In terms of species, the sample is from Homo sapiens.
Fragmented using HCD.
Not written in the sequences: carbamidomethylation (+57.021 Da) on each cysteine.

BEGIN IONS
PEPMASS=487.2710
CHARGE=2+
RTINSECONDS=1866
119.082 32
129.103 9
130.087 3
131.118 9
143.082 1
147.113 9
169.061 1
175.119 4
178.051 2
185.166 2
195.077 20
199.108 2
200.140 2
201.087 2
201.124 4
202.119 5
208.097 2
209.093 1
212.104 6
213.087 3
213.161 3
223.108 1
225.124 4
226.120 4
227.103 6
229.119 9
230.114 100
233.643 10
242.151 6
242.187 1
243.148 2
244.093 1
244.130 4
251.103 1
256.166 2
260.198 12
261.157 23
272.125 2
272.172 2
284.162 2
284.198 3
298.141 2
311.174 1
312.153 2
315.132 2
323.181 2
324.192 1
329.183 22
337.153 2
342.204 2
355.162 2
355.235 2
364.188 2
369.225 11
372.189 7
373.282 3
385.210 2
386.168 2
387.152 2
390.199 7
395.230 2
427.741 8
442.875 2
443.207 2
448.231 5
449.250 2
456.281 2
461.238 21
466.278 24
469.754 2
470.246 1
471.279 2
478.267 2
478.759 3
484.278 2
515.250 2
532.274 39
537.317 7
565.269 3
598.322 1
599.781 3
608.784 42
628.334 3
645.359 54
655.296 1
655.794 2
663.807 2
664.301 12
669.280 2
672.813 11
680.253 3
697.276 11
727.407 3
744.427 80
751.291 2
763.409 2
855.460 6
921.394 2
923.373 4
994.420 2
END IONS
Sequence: TQVLAAENK
Confidence in the match: 99%
Chemical formula: C41H72N12O15; Intensity explained: 58%; Protein: Melanoma-associated antigen D2 (MAGED2, Q9UNF1); Organism: Homo sapiens; Neutral mass: 972.527 Da; Order not fixed by the main ion series: T1-Q2
Annotated peaks: y1-H2O at 129.103, y1-NH3 at 130.087, int(AA) at 143.082, y1 at 147.113, int(VL-CO) at 185.166, int(AE) at 201.087, a2 at 202.119, b2-H2O at 212.104, b2-NH3 at 213.087, int(VL) at 213.161, b2 at 230.114, y2-H2O at 243.148, int(EN) at 244.093, y2-NH3 at 244.130, int(LAA) at 256.166, y2 at 261.157, int(AAE) at 272.125, int(VLA) at 284.198, b3-H2O at 311.174, b3-NH3 at 312.153, int(AEN) at 315.132, y6^2 at 323.181, b3 at 329.183, int(VLAA) at 355.235, y3-H2O at 372.189, int(LAAE) at 385.210, int(AAEN) at 386.168, y3 at 390.199, y8-H2O^2 at 427.741, y4 at 461.238, parent-H2O^2 at 478.267, parent-NH3^2 at 478.759, y5-NH3 at 515.250, y5 at 532.274, y6-NH3 at 628.334, y6 at 645.359, y7-NH3 at 727.407, y7 at 744.427, y8-NH3 at 855.460